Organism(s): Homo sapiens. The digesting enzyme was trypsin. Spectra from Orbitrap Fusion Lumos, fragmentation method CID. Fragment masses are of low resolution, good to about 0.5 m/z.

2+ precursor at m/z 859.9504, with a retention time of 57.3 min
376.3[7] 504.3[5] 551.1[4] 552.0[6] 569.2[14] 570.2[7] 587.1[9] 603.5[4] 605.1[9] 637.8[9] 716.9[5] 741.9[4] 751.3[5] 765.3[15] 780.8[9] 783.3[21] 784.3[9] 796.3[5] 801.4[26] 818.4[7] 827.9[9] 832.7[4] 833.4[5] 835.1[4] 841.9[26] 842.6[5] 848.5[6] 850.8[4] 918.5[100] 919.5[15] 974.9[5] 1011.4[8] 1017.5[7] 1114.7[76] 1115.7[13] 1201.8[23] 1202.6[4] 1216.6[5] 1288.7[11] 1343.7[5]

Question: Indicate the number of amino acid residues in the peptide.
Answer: Residue count: 15.

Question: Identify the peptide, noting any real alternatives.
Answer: SAQGSSSPVPSMVQK[+229.1629] 0.99

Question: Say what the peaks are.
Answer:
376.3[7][y1] 504.3[5][y2] 551.1[4][?] 552.0[6][?] 569.2[14][?] 570.2[7][?] 587.1[9][?] 603.5[4][y3] 605.1[9][b7] 637.8[9][?] 716.9[5][y12(2+)] 741.9[4][?] 751.3[5][?] 765.3[15][?] 780.8[9][y13(2+)] 783.3[21][b9-H2O] 784.3[9][?] 796.3[5][?] 801.4[26][b9] 818.4[7][?] 827.9[9][?] 832.7[4][?] 833.4[5][?] 835.1[4][?] 841.9[26][?] 842.6[5][?] 848.5[6][?] 850.8[4][?] 918.5[100][y6] 919.5[15][y6 isotope] 974.9[5][?] 1011.4[8][?] 1017.5[7][y7] 1114.7[76][y8] 1115.7[13][y8 isotope] 1201.8[23][y9] 1202.6[4][y9 isotope] 1216.6[5][?] 1288.7[11][y10] 1343.7[5][b14]